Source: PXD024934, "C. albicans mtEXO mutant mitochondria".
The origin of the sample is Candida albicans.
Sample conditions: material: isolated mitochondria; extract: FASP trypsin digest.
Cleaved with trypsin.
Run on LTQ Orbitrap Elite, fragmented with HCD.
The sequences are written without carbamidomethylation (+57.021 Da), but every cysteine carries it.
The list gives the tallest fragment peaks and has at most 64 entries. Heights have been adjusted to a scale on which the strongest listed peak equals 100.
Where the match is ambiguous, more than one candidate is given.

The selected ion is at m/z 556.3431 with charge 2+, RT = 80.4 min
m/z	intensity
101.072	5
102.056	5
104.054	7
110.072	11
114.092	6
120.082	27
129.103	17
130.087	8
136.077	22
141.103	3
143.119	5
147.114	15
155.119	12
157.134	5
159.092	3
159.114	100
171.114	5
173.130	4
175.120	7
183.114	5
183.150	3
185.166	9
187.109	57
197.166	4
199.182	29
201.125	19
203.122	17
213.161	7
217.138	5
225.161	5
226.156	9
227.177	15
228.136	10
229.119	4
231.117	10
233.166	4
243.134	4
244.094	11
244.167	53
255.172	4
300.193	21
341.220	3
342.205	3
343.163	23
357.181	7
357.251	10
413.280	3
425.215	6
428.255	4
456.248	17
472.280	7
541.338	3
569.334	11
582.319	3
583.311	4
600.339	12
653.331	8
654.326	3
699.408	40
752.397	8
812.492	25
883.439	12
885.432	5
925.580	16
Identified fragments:
159.114: a2
187.109: b2
244.167: y2
699.408: y6
199.182: II-28 internal
812.492: y7
343.163: VQD internal
300.193: b3
201.125: DL-28 internal
129.103: y1-18
456.248: IVQD internal
925.580: y8
227.177: II internal
147.114: y1
600.339: y5
244.094: QD internal
357.251: y3
228.136: VQ internal
185.166: VI-28 internal
226.156: y2-18
130.087: y1-17
357.181: QDL internal
472.280: y4
213.161: VI internal
101.072: Q immonium
229.119: DL internal
583.311: y5-17
341.220: IVQ internal
413.280: b4
Likeliest peptide: SVIIVQDLPK
Reliability: confident
Chemical formula: C51H90N12O15
Theoretical neutral mass: 1110.6649 Da
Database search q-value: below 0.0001
Neutral mass: 1110.672 Da
Stretches of unproven order: S1-V2
Probable second peptide in the scan: VMMVLDSYR, charge 2, m/z 557.28; its peaks: y1 175.120, b2 231.117, y3 425.215, y5 653.331, y6 752.397, y7 883.439